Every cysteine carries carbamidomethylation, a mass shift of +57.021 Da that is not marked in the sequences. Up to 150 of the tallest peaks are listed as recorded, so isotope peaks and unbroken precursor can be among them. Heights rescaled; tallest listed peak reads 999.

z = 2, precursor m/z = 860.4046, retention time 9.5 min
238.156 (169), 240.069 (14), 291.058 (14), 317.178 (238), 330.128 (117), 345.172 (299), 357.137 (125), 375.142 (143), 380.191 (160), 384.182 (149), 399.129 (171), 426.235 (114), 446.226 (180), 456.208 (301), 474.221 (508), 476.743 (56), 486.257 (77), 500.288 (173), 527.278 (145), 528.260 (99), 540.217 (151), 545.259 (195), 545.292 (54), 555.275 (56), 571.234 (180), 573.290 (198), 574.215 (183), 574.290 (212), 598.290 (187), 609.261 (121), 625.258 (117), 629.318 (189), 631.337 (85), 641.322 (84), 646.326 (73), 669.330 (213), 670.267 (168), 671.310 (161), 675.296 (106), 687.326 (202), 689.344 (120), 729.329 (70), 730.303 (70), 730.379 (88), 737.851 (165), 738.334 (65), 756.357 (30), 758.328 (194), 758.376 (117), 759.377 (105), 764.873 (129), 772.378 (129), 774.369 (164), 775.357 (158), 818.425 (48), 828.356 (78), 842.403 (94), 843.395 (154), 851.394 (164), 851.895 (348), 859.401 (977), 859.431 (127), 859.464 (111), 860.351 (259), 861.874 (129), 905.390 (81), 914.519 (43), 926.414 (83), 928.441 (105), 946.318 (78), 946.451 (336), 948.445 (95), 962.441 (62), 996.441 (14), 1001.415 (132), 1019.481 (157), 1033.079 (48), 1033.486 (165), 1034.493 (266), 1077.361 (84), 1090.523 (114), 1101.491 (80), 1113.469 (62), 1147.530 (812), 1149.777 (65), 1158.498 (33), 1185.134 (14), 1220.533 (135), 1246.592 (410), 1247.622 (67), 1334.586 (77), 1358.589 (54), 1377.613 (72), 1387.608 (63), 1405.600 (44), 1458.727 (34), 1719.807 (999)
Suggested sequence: SSAVEVNSSTEENAPAK (confidence 99%)
Elemental formula: C69H114N20O31
Calculated mass: 1718.7959 Da
Mass error: -0.7 ppm
Backbone bonds with an ion: 11 of 16
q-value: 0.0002
Protein match: COP1-interacting protein 7 (LOC107802626, A0A1S4AY87)
Measured neutral mass: 1718.795 Da
Residues the ladder does not order: S1-A3, S9-T10, P15-K17
Labelled peaks: [(1719.807, "precursor"), (1147.530, "y11"), (474.221, "b5"), (1246.592, "y12"), (851.895, "precursor-17^2"), (946.451, "y9"), (456.208, "b5-18"), (345.172, "b4"), (669.330, "b7-18"), (687.326, "b7"), (573.290, "b6"), (629.318, "y6"), (446.226, "a5"), (500.288, "y5"), (737.851, "y14^2"), (1033.486, "y10"), (774.369, "b8"), (851.394, "precursor-18^2"), (843.395, "b9-18"), (1220.533, "b12"), (764.873, "y15-17^2"), (758.376, "y7"), (759.377, "y7 isotope"), (928.441, "y9-18"), (842.403, "y8-17"), (1334.586, "b13"), (1377.613, "a14"), (729.329, "y14-17^2"), (1387.608, "b14-18"), (962.441, "b10"), (555.275, "b6-18"), (545.292, "a6"), (1358.589, "y13-17"), (1405.600, "b14"), (756.357, "b8-18")]

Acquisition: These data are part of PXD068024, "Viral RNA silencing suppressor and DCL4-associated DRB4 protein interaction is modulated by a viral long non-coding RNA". Organism(s): Nicotiana benthamiana. Sample conditions: material: leaf; treatment: TurboID-EYFP-p14 (bait); extract: streptavidin enrichment of biotinylated proteins; dose: 200 µM biotin; time: 40 h post-infiltration plus 6 h biotin; method: timsTOF Pro 2, DDA. The digestion used trypsin.